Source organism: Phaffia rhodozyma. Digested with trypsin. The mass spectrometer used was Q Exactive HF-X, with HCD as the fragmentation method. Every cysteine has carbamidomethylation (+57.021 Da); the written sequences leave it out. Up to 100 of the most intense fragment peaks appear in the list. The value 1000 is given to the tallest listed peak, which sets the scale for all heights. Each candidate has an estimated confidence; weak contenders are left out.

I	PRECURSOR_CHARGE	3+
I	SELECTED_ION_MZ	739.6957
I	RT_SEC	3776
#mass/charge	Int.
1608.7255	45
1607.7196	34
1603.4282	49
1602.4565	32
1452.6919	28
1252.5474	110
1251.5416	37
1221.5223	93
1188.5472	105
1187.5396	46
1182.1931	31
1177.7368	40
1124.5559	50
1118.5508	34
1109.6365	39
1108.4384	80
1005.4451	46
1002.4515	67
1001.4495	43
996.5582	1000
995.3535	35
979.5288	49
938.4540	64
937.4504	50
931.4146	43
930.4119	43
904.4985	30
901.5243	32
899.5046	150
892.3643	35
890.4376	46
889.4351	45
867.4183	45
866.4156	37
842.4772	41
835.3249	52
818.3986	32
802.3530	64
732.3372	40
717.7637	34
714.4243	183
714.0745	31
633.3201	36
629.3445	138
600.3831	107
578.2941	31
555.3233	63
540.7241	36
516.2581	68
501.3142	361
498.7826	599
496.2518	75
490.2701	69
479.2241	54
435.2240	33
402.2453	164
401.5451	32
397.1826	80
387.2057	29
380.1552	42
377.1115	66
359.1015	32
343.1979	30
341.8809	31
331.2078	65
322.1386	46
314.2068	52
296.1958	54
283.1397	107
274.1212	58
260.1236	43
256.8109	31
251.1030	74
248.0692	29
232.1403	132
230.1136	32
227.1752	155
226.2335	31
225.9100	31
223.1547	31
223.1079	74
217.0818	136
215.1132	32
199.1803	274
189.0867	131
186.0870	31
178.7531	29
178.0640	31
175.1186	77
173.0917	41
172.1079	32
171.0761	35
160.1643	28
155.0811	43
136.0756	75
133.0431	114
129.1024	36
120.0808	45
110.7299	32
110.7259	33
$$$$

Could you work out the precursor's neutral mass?
Using (m/z − 1.00728) × 3, the mass is 2216.065 Da.

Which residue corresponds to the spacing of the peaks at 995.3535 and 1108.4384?
The interval measures 113.0849 and matches leucine or isoleucine (L/I), residue mass 113.0841.

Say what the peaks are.
- 175.1186: y1
- 232.1403: y2
- 331.2078: y3
- 402.2453: y4
- 501.3142: y5
- 600.3831: y6
- 714.4243: y7
- 842.4772: y8
- 899.5046: y9
- 996.5582: y10
- 498.7826: y10++
- 1109.6365: y11
- 555.3233: y11++
- 217.0818: b2
- 377.1115: b3
- 835.3249: b6
- 995.3535: b7
- 1108.4384: b8
- 1221.5223: b9
- 215.1132: y2-NH3
- 979.5288: y10-NH3
- 490.2701: y10-NH3++
- 359.1015: b3-H2O
- 189.0867: a2
- 155.0811: int(PG)
- 186.0870: int(GQ)
- 199.1803: int(LL-CO)
- 227.1752: int(LL)
- 248.0692: int(CS)
- 274.1212: int(CL)
- 283.1397: int(PGQ)
- 387.2057: int(CLL)
- 397.1826: int(PGQN)
- 496.2518: int(PGQNV)
- 516.2581: int(K(gg)CL)
- 629.3445: int(K(gg)CLL)
- 133.0431: imm. C(cam)

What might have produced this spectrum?
SECSEK(gg)CLLPGQNVVAVGR - secure

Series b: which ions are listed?
b2, b3, b6, b7, b8 and b9.

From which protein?
Bzip family transcription factor (A0A0F7SMT9), residues 569 to 587.

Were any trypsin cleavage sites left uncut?
Count: 0.